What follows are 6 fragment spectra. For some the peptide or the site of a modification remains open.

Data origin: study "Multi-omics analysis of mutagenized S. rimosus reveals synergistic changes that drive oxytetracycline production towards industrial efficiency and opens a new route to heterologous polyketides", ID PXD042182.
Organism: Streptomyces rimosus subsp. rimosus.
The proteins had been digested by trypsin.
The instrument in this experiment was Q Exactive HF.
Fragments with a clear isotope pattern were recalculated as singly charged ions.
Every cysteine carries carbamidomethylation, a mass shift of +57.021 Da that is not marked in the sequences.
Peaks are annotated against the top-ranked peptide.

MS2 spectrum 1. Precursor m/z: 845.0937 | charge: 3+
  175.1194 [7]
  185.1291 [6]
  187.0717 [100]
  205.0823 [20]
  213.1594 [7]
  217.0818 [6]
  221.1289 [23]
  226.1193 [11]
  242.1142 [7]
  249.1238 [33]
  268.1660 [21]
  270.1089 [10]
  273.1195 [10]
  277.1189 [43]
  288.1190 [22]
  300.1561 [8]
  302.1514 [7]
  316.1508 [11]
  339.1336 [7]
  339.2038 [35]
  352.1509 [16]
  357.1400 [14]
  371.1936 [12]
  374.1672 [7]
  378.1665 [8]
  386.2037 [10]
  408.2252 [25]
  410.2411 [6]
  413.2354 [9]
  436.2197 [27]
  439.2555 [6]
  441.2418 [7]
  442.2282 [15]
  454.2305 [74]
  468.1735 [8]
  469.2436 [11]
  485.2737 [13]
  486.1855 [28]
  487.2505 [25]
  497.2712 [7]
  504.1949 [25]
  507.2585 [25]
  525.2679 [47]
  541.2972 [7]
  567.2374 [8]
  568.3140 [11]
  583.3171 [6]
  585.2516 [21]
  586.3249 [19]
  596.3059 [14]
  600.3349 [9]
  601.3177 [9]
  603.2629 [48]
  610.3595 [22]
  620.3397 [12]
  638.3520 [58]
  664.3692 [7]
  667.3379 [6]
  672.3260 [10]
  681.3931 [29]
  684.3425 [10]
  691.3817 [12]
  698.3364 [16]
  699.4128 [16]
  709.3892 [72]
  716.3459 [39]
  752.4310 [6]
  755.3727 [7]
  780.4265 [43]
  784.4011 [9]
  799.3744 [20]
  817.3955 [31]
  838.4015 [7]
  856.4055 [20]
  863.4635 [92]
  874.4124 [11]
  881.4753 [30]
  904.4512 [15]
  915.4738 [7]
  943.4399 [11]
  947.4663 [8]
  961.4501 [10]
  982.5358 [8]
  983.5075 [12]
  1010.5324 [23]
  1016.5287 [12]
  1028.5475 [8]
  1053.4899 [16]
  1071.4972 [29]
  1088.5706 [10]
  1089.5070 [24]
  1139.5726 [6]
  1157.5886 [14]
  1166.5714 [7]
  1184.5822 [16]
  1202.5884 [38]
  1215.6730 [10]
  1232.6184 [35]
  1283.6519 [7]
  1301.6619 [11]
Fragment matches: [(205.0823, "y2"), (352.1509, "y3"), (1232.6184, "y13"), (187.0717, "b2"), (288.1190, "b3"), (504.1949, "b5"), (603.2629, "b6"), (716.3459, "b7"), (817.3955, "b8"), (874.4124, "b9"), (961.4501, "b10"), (1089.5070, "b11"), (1202.5884, "b12"), (1301.6619, "b13"), (270.1089, "b3-H2O"), (357.1400, "b4-H2O"), (486.1855, "b5-H2O"), (585.2516, "b6-H2O"), (698.3364, "b7-H2O"), (856.4055, "b9-H2O"), (943.4399, "b10-H2O"), (1071.4972, "b11-H2O"), (1184.5822, "b12-H2O"), (1283.6519, "b13-H2O"), (268.1660, "internal PGL"), (273.1195, "internal GSQ"), (300.1561, "internal LAD"), (316.1508, "internal SEV"), (339.2038, "internal PGLA"), (371.1936, "internal LADA"), (374.1672, "internal TGSQ"), (378.1665, "internal TFE"), (386.2037, "internal GSQL"), (454.2305, "internal PGLAD"), (525.2679, "internal PGLADA")]
Possible sequences:
#1 DATSEVLTGSQLVPGLADALAATFEG (very strong, 99%)
Mods: none | Calculated mass: 2532.2595 Da | Cleavages seen: 13 of 25 | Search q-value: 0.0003 | Organism: Streptomyces rimosus | Order not shown by the fragments: D1-A2, S4-E5, P14-T23, E25-G26

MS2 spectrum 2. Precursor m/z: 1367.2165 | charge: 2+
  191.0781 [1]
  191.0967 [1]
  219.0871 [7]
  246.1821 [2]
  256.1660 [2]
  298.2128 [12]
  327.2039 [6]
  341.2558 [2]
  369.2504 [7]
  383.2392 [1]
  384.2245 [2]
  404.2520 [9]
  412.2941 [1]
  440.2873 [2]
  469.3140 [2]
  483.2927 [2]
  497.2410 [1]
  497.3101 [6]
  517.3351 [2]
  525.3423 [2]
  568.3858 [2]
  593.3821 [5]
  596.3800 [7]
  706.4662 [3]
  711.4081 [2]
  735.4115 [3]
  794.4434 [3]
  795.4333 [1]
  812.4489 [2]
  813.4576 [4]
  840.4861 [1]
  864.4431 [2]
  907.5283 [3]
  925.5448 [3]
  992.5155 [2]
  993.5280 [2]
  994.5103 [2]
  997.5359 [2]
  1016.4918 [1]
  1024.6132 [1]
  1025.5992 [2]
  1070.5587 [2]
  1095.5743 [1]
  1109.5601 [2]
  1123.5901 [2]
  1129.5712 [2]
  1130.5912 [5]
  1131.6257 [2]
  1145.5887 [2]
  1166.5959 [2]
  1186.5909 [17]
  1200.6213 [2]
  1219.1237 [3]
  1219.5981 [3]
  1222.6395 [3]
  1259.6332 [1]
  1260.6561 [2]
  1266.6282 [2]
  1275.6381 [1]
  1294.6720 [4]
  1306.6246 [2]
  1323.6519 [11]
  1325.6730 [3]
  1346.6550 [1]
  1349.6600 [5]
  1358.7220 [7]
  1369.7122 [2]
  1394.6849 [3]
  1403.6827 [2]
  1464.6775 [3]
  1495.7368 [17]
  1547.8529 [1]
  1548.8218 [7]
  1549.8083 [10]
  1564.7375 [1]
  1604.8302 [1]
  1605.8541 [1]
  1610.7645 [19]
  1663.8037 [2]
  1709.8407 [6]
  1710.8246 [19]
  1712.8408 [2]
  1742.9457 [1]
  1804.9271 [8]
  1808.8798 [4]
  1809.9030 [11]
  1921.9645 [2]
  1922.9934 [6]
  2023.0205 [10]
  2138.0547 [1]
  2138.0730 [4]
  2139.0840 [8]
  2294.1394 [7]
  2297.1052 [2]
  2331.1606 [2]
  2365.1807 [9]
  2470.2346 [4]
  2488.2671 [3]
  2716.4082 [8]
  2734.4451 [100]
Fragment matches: [(246.1821, "y2"), (404.2520, "y4"), (517.3351, "y5"), (735.4115, "y7"), (864.4431, "y8"), (992.5155, "y9"), (1129.5712, "y10"), (1186.5909, "y11"), (1323.6519, "y12"), (1394.6849, "y13"), (1495.7368, "y14"), (1610.7645, "y15"), (1709.8407, "y16"), (1808.8798, "y17"), (1921.9645, "y18"), (2023.0205, "y19"), (2138.0547, "y20"), (2294.1394, "y22"), (2365.1807, "y23"), (298.2128, "b3"), (369.2504, "b4"), (440.2873, "b5"), (497.3101, "b6"), (596.3800, "b7"), (711.4081, "b8"), (812.4489, "b9"), (925.5448, "b10"), (1024.6132, "b11"), (1547.8529, "b16"), (2488.2671, "b25"), (1306.6246, "y12-NH3"), (1266.6282, "y25-NH3++"), (794.4434, "b9-H2O"), (907.5283, "b10-H2O"), (2470.2346, "b25-H2O"), (341.2558, "a4"), (412.2941, "a5"), (469.3140, "a6"), (568.3858, "a7"), (1358.7220, "p-NH3++"), (256.1660, "internal LAA")]
Possible sequences:
#1 ALLAAGVDTLVVDTAHGHQESMISAVK (very strong, 99%)
Mods: none | Calculated mass: 2732.4167 Da | Cleavages seen: 21 of 26 | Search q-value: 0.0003 | Organism: Streptomyces rimosus | Order not shown by the fragments: A1-L3, S21-M22, S24-A25, V26-K27

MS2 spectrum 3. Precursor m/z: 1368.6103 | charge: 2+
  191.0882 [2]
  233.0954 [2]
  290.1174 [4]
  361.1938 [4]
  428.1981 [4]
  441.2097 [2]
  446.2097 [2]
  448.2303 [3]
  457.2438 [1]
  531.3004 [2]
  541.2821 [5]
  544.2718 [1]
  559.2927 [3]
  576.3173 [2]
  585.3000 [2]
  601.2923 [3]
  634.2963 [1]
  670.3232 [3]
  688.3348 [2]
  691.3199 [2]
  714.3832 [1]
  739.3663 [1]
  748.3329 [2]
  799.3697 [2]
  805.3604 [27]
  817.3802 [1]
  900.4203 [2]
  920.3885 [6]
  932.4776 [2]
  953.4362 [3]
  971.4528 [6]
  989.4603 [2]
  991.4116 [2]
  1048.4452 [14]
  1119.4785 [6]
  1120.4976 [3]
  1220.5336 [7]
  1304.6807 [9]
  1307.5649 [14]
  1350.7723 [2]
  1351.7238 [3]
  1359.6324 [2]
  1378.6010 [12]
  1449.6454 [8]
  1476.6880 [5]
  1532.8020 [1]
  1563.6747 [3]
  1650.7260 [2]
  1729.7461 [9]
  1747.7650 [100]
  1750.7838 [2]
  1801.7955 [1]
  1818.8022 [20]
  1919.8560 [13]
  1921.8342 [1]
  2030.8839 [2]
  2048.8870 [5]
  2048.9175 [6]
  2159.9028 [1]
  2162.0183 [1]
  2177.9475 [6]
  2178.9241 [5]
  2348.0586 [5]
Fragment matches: [(361.1938, "y2"), (448.2303, "y3"), (634.2963, "y5"), (691.3199, "y6"), (748.3329, "y7"), (805.3604, "y8"), (920.3885, "y9"), (991.4116, "y10"), (1048.4452, "y11"), (1119.4785, "y12"), (1220.5336, "y13"), (1307.5649, "y14"), (1378.6010, "y15"), (1449.6454, "y16"), (1563.6747, "y17"), (1650.7260, "y18"), (1747.7650, "y19"), (1818.8022, "y20"), (1919.8560, "y21"), (2048.8870, "y22"), (2177.9475, "y23"), (2348.0586, "y25"), (233.0954, "b2"), (290.1174, "b3"), (446.2097, "b5"), (559.2927, "b6"), (688.3348, "b7"), (817.3802, "b8"), (989.4603, "b10"), (1729.7461, "y19-H2O"), (1801.7955, "y20-NH3"), (2030.8839, "y22-H2O"), (2159.9028, "y23-H2O"), (428.1981, "b5-H2O"), (541.2821, "b6-H2O"), (670.3232, "b7-H2O"), (799.3697, "b8-H2O"), (900.4203, "b9-H2O"), (971.4528, "b10-H2O"), (531.3004, "a6"), (441.2097, "internal PSNAA")]
Possible sequences:
#1 TMGVGIEETAPSNAASTAGADGGGGESWR (very strong, 99%)
Mods: none | Calculated mass: 2735.2093 Da | Cleavages seen: 25 of 28 | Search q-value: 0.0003 | Organism: Streptomyces rimosus | Order not shown by the fragments: T1-M2, G25-E26, W28-R29

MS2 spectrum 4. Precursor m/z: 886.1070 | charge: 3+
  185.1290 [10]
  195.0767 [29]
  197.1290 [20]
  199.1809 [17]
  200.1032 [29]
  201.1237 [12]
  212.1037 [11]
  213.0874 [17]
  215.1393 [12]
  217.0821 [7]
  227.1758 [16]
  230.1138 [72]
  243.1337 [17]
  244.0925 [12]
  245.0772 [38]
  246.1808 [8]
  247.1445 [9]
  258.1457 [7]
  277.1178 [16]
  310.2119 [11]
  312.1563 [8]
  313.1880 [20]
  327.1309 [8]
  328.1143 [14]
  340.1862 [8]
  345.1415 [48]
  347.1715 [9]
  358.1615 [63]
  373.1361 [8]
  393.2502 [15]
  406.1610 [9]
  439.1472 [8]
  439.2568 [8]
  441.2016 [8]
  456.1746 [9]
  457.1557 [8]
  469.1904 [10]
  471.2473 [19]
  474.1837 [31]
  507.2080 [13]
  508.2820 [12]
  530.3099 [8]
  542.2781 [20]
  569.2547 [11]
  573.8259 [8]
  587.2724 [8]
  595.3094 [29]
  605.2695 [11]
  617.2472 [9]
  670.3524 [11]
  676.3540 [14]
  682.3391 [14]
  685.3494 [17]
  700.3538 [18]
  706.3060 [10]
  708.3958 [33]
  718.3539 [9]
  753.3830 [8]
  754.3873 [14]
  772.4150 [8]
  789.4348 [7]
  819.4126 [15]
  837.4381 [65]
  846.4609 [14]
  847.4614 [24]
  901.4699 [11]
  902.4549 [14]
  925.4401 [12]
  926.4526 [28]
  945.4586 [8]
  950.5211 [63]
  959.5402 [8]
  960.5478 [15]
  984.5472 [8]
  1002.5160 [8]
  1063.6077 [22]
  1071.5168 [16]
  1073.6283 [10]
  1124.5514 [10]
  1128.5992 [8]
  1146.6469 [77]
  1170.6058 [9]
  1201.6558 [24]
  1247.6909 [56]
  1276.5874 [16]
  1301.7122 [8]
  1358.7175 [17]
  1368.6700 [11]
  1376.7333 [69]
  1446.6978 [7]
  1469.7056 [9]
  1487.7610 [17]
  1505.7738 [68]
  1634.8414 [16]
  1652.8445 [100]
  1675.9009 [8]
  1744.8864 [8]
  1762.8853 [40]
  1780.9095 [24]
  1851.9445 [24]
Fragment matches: [(718.3539, "y5"), (901.4699, "y15++"), (201.1237, "b2"), (258.1457, "b3"), (1124.5514, "b10"), (700.3538, "y5-H2O"), (1002.5160, "y17-H2O++")]
Possible sequences:
#1 SLGFTEYGRLPDFVAVGEHRYDK (weak, 60%)
#2 something unlisted (weak, 40%)

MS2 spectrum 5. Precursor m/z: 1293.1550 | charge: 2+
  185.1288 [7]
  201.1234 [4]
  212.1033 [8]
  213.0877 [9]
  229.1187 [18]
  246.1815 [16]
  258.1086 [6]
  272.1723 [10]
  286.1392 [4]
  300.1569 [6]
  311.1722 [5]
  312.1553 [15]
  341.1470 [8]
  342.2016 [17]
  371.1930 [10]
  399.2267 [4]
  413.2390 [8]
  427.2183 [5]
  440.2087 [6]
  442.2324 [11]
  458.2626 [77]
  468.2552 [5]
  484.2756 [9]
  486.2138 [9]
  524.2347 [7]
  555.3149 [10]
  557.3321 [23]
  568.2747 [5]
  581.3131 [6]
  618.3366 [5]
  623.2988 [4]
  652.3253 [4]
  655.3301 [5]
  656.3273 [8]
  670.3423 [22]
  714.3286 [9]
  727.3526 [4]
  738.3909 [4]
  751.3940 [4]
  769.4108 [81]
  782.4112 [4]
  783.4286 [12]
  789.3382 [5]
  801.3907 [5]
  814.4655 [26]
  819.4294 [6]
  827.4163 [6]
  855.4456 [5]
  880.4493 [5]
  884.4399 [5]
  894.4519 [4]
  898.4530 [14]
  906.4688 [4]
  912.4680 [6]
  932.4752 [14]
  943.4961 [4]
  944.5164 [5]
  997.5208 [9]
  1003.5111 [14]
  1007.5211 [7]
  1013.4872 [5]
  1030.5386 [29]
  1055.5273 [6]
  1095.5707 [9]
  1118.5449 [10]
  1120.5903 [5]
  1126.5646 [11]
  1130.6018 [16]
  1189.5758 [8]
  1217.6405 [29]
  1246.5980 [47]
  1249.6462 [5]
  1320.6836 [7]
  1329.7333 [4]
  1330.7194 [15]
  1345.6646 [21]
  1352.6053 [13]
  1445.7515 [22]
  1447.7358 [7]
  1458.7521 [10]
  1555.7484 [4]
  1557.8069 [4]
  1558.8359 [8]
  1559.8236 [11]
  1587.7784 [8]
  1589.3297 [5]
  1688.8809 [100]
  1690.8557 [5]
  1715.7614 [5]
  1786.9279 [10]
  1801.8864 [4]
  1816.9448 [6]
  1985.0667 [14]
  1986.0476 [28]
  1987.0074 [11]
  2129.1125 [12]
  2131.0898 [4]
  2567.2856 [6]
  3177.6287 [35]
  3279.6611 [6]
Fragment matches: [(246.1815, "y2"), (458.2626, "y4"), (557.3321, "y5"), (769.4108, "y7"), (932.4752, "y8"), (1003.5111, "y9"), (1118.5449, "y10"), (1189.5758, "y11"), (1246.5980, "y12"), (1345.6646, "y13"), (1458.7521, "y14"), (1801.8864, "y17"), (185.1288, "b2"), (413.2390, "b4"), (484.2756, "b5"), (555.3149, "b6"), (670.3423, "b7"), (783.4286, "b8"), (898.4530, "b9"), (997.5208, "b10"), (1126.5646, "b11"), (655.3301, "y6-NH3"), (751.3940, "y7-H2O"), (652.3253, "b7-H2O"), (880.4493, "b9-H2O"), (258.1086, "internal DAA"), (300.1569, "internal LDA"), (312.1553, "internal PDV"), (342.2016, "internal ILD"), (371.1930, "internal LDAA"), (399.2267, "internal ELVG"), (524.2347, "internal PDVPD"), (656.3273, "y6-NH3 isotope")]
Possible sequences:
#1 AILDAADLDVELVGADAYPDVPDVK via the M+1 peak (strong, 90%)
Mods: none | Calculated mass: 2583.2956 Da | Cleavages seen: 19 of 24 | Order not shown by the fragments: A1-I2, L3-D4, P19-D20, P22-D23, V24-K25

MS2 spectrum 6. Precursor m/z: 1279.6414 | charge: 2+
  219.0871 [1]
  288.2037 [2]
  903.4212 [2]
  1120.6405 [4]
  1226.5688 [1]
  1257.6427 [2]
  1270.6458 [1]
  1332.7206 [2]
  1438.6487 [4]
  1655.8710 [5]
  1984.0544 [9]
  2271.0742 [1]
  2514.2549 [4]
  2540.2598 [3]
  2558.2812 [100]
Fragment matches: [(288.2037, "y2"), (1120.6405, "y10"), (1332.7206, "y12"), (1655.8710, "y15"), (1984.0544, "y18"), (903.4212, "b8"), (1226.5688, "b11"), (1438.6487, "b13"), (2271.0742, "b21"), (1270.6458, "p-H2O++"), (2558.2812, "p")]
Possible sequences:
#1 (+42.01)-SQTTDATRPPEPDFTVITAAELR (weak, 60%)
#2 something unlisted (weak, 40%)